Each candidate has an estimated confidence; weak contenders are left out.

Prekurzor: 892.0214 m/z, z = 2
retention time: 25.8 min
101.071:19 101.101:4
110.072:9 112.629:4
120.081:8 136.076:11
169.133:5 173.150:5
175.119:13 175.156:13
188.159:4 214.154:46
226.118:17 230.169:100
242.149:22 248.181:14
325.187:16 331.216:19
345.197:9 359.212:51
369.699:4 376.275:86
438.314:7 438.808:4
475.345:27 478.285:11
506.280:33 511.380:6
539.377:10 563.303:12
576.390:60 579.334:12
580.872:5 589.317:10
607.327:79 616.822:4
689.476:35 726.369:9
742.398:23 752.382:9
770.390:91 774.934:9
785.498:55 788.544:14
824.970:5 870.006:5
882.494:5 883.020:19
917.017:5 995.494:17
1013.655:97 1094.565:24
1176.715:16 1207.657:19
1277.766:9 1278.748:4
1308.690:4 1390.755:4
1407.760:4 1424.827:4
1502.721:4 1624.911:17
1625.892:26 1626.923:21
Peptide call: [TMT6plex]-EFTYPQVITVK[TMT6plex], 99%
Chemical formula: C79[13C]8H137N15[15N]2O22
Theoretical neutral mass: 1782.0333 Da
Mass error: -2.8 ppm
Explained intensity: 72%
Residues whose order the peaks leave open: P5-Q6
Explained peaks:
101.07 imm Q
120.08 imm F
136.08 imm Y
226.12 int(PQ)
230.17 tag ion
325.19 int(PQV)
331.22 a1
359.21 b1
376.28 y1
475.35 y2
478.29 a2
506.28 b2
576.39 y3
579.33 a3
589.32 b3-H2O
607.33 b3
689.48 y4
742.40 a4
752.38 b4-H2O
770.39 b4
788.54 y5
883.02 prec-H2O(2+)
995.49 b6
1013.66 y7
1094.57 b7
1176.72 y8
1207.66 b8
1277.77 y9
1308.69 b9
1390.76 b10-NH3
1407.76 b10
1424.83 y10

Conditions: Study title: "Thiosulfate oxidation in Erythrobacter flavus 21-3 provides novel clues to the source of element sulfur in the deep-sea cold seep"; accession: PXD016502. Derived from Qipengyuania flava. The sample: strain: 21-3; genome: CP032228; material: cells; genotype: wild type; medium: 2216E marine broth in artificial seawater. Digestion of the proteins employed trypsin. The measurements used Q Exactive Plus as the mass spectrometer and HCD for fragmentation.